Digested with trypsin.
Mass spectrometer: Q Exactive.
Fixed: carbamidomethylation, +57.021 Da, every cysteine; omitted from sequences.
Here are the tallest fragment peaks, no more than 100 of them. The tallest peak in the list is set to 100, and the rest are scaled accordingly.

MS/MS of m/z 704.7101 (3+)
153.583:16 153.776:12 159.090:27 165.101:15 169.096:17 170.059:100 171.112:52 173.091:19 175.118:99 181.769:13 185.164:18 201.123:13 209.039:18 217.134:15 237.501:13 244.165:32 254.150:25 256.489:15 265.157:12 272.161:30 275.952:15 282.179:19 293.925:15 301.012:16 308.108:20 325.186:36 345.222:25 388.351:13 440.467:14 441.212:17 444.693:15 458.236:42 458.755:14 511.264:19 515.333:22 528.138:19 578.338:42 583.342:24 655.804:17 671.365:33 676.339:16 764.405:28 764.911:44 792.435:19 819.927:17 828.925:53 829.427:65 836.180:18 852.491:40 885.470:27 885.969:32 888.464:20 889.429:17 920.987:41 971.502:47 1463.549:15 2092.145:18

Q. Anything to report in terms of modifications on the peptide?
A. No, nothing to report.

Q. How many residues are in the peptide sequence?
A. Residues: 19.

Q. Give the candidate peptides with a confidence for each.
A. AVTAIEWADRFPALLPADR [99%]

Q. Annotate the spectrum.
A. y1 (175.118), y14++ 13C (829.427), y14++ (828.925), b2 (171.112), y17++ (971.502), y13++ 13C (764.911), y4 (458.236), y10++ (578.338), y16++ (920.987), y8 (852.491), b4-H2O (325.186), y12++ (671.365), a3 (244.165), y15++ 13C (885.969), b3 (272.161), y13++ (764.405), y15++ (885.470), Imm-W (159.090), b3-H2O (254.150), internal PAL (282.179), internal TA (173.091), internal PA (169.096), y14-H2O++ (819.927), y4-NH3 (441.212), internal VT (201.123)

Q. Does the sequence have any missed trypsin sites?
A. No cut occurred after R10, so the count is 1.

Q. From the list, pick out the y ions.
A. y1, y4, y8, y10, y12, y13, y14, y15, y16 and y17.

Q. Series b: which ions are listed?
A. b2 and b3.

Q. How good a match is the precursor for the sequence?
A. Calc. m/z 704.7127, error -3.7 ppm.